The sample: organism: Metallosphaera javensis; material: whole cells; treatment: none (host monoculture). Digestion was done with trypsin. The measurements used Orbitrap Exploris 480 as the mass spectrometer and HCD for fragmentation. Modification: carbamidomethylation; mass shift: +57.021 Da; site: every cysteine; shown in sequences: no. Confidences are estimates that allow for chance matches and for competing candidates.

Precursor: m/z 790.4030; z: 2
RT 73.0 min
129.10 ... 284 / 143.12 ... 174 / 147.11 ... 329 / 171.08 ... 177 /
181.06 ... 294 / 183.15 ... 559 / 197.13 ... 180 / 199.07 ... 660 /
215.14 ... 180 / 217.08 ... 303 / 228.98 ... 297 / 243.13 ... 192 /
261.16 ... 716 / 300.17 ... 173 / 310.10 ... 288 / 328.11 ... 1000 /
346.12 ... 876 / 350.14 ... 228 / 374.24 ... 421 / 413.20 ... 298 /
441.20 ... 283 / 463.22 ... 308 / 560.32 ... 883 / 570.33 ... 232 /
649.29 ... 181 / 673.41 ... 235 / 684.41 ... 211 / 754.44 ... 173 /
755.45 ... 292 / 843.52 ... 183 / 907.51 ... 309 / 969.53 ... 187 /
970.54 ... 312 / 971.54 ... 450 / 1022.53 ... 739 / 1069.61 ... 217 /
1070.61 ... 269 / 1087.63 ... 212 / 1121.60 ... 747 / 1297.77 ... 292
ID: unassigned
Precursor neutral mass: 1578.791 Da